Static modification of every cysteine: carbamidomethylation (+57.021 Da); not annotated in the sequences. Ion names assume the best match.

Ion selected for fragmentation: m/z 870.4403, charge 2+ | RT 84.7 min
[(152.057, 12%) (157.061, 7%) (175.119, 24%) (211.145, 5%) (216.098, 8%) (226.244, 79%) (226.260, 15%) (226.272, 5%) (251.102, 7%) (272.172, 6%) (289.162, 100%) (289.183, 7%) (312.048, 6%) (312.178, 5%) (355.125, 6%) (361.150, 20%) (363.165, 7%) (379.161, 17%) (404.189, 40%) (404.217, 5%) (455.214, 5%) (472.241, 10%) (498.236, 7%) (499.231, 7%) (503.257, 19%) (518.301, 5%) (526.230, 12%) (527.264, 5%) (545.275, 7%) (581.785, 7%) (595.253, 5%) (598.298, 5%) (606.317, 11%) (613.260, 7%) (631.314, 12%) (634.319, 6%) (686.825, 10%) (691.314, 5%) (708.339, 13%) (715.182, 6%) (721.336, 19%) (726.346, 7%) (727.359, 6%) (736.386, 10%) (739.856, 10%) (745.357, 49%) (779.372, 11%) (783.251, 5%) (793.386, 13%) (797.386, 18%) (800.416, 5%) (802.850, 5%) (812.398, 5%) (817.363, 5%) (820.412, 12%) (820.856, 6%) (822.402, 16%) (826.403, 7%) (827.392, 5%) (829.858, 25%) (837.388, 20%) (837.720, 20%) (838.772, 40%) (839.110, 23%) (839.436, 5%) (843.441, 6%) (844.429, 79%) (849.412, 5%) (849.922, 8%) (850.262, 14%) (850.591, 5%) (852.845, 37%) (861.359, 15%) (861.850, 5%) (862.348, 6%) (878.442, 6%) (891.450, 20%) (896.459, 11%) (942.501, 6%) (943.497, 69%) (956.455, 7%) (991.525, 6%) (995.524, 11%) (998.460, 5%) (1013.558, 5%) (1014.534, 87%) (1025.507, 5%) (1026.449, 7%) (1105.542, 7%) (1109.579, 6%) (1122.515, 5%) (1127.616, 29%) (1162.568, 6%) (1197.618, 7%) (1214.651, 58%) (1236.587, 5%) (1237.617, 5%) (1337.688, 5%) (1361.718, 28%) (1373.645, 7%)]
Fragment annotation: {"175.119": "y1", "289.162": "y2", "404.189": "y3", "503.257": "y4", "631.314": "y5", "745.357": "y6", "844.429": "y7", "943.497": "y8", "1014.534": "y9", "1127.616": "y10", "1214.651": "y11", "1361.718": "y12", "251.102": "b2", "379.161": "b3", "526.230": "b4", "613.260": "b5", "726.346": "b6", "797.386": "b7", "896.459": "b8", "995.524": "b9", "1237.617": "b11", "1197.618": "y11-NH3", "736.386": "y13-H2O²⁺", "361.150": "b3-H2O", "595.253": "b5-H2O", "708.339": "b6-H2O", "779.372": "b7-H2O", "878.442": "b8-H2O", "498.236": "a4", "216.098": "internal-SQ", "363.165": "internal-SQF"}
Peptide call: YSQFSLAVVNQVN(deam)NR
Certainty: high
Competing matches: none found
Modifications: deamidation on N13
Calculated mass: 1738.8638 Da
Error: +1.3 ppm
Share of listed intensity explained: 53%
Cleavages seen: 13 of 14
Observed mass: 1738.866 Da
Residues the ladder does not order: Y1-S2

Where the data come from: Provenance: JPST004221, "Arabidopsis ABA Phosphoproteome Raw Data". The sample derives from Arabidopsis thaliana. Sample conditions: strain: Col-0; genotype: wild type; material: root; treatment: abscisic acid (ABA); dose: 50 µM; time: 0 min; extract: phosphopeptide enrichment (HAMMOC). Protease used: trypsin. For these measurements the instrument was Q Exactive and fragmentation was done by HCD.